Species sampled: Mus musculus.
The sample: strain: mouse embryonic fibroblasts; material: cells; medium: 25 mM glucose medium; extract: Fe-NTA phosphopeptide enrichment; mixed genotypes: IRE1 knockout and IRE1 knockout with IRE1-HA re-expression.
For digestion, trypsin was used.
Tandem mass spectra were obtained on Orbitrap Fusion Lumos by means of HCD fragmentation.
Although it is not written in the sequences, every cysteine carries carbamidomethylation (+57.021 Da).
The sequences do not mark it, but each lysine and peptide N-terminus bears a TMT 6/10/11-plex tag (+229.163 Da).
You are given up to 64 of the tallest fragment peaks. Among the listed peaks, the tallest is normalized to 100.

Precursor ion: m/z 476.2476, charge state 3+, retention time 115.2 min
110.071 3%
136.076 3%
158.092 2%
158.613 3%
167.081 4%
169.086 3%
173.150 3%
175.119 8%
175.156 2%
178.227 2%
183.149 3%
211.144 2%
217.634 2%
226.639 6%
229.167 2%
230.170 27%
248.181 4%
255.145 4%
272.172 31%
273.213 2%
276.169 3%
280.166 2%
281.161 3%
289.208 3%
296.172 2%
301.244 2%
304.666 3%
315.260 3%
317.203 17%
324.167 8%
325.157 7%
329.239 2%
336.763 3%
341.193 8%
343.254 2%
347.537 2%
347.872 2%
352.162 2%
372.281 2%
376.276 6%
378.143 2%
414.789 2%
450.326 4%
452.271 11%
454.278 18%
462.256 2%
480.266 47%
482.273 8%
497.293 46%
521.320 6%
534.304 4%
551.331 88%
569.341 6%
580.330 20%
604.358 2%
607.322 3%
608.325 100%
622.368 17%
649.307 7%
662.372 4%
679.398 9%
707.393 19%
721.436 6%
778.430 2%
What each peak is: 175.119 -> y1 +R, 272.172 -> y2 +P, 649.307 -> y5 +PLS(+79.97), 325.157 -> y5²⁺, 317.203 -> b1 +S, 480.266 -> b2 +Y, 608.325 -> b3 +Q, 707.393 -> b4 +V, 778.430 -> b5 +A, 158.092 -> y1-NH3, 255.145 -> y2-NH3, 341.193 -> y3-H3PO4, 454.278 -> y4-H3PO4, 551.331 -> y5-H3PO4, 276.169 -> y5-H3PO4²⁺, 622.368 -> y6-H3PO4, 352.162 -> y6-NH3²⁺, 721.436 -> y7-H3PO4, 462.256 -> b2-H2O, 289.208 -> a1, 452.271 -> a2, 580.330 -> a3, 679.398 -> a4, 183.149 -> internal PL-CO, 211.144 -> internal PL, 378.143 -> internal PLS(+79.97), 136.076 -> immonium Y, 230.170 -> intact tag
Ranking: {"SYQVAPLS(+79.97)PR": "99%"}
Mods: phosphorylation on S8; Bonds covered: 7 of 9; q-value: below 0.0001; Protein: Disks large-associated protein 5 (Dlgap5, Q8K4R9); Measured neutral mass: 1425.721 Da